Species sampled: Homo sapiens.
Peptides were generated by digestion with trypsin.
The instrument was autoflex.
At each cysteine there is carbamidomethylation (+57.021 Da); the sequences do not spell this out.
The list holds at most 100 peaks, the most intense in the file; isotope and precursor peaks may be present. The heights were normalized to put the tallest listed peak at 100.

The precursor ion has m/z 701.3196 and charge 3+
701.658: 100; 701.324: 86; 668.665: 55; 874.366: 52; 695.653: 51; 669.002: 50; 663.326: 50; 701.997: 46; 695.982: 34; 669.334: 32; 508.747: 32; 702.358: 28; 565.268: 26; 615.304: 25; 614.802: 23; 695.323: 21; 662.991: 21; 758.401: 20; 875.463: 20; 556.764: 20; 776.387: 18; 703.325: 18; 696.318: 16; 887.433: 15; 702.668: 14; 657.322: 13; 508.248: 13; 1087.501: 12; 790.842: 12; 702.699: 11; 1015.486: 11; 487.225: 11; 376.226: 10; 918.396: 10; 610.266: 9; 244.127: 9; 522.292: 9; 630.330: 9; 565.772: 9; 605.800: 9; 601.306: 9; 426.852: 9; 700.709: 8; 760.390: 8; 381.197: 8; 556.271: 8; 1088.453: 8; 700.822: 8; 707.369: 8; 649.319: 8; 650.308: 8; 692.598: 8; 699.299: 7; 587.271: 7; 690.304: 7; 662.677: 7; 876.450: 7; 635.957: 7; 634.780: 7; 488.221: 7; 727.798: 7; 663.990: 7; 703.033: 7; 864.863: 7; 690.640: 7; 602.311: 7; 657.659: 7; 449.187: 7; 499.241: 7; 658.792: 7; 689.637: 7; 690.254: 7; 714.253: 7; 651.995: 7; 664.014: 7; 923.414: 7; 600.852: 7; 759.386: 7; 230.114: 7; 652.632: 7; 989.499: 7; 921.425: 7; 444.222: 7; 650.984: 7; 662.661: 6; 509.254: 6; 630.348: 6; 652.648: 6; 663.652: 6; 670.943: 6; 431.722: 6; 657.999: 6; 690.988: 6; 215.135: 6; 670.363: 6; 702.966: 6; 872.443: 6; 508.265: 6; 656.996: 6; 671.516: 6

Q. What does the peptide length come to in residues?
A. The peptide is 17 residues long.

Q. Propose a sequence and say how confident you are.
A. ELHHLQEQNVS[Phospho]NAFLDK
Certainty: 99%

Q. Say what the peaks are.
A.
a(2)	215.135
y(2)-H2O	244.127
b(7)^2	444.222
y(8)^2	487.225
b(4)-H2O	499.241
b(8)^2	508.248
y(4)	522.292
b(9)-H2O^2	556.271
b(9)-NH3^2	556.764
b(9)^2	565.268
b(9)^2 M+1	565.772
b(10)-H2O^2	605.800
b(10)^2	614.802
b(10)^2 M+1	615.304
b(5)	630.330
b(11)-H3PO4^2	649.319
p-H3PO4^3	668.665
p-H3PO4^3 M+1	669.002
p-H3PO4^3 M+2	669.334
p-H2O^3	695.323
p-NH3^3	695.653
p-NH3^3 M+1	695.982
p-NH3^3 M+2	696.318
p^3	701.324
p^3 M+1	701.658
p^3 M+2	701.997
y(6)	707.369
b(6)	758.401
y(7)-H3PO4	776.387
b(13)^2	790.842
y(7)	874.366
y(8)-H3PO4	875.463
b(7)	887.433
y(15)-H2O^2	921.425
y(9)-H3PO4	989.499
b(8)	1015.486
y(9)	1087.501

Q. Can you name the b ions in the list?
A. b5, b6, b7, b8, b9, b10 and b13.

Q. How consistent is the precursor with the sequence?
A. Error -12.4 ppm vs. calculated m/z 701.3283.

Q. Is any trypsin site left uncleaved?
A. None.

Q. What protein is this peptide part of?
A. Ceruloplasmin (CP, P00450), residues 754 to 770.